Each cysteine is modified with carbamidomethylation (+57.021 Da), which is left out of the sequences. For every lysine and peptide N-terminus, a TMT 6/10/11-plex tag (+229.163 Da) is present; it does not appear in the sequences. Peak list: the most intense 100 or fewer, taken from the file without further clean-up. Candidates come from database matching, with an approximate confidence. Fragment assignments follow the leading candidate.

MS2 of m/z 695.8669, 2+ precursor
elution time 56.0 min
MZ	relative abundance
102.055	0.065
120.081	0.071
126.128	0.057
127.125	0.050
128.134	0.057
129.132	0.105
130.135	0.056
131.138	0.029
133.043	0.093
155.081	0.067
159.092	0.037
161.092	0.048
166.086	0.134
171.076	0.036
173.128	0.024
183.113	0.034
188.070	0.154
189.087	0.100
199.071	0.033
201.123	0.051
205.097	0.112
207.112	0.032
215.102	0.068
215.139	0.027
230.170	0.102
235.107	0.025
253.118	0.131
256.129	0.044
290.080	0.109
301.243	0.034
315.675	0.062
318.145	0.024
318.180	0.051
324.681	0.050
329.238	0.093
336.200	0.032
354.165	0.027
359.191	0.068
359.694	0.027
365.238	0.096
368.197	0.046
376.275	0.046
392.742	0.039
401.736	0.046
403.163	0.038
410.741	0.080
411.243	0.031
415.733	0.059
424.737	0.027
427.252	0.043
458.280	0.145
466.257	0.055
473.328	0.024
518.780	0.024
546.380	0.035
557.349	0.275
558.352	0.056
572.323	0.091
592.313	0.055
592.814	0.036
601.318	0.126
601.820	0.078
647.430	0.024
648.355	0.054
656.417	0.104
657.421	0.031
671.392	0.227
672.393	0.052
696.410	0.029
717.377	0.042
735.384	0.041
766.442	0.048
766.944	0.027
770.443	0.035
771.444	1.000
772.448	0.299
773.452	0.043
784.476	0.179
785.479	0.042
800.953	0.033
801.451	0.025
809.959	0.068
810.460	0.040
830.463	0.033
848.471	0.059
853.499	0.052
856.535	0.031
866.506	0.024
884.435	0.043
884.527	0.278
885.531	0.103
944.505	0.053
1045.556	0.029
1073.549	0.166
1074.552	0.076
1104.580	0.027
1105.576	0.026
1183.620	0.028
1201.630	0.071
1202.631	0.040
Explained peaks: 205.097 is y1 +W | 318.180 is y2 +I | 329.238 is b1 +V | 572.323 is b4 +GGE | 671.392 is b5 +V | 784.476 is b6 +L | 944.505 is b7 +C | 1073.549 is b8 +E | 301.243 is a1 | 1045.556 is a8 | 102.055 is immonium E | 133.043 is immonium C(cam) | 159.092 is immonium W | 230.170 is cleaved tag | 126.128 is reporter ion | 127.125 is reporter ion | 128.134 is reporter ion | 129.132 is reporter ion | 130.135 is reporter ion | 131.138 is reporter ion | 672.393 is b5 M+1 | 785.479 is b6 M+1 | 1074.552 is b8 M+1
Proposed sequence: VGGEVLCEIW (confidence 0.99)
Modifications: only the fixed ones
Mass error: +2.0 ppm
Bond coverage: 7 of 9
Source protein: Small ribosomal subunit protein uS8 (rpsH, A0A6P1ZCN8)
Residues: 118-127
Precursor neutral mass: 1389.719 Da
Order taken from the database: G2-E4

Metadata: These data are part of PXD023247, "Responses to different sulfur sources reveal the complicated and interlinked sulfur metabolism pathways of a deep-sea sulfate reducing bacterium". The sample was obtained from Oceanidesulfovibrio marinus. Recorded for this sample: run type: fraction series; strain: CS1; material: cells. Enzyme: trypsin. Which instrument and fragmentation? Q Exactive Plus and HCD.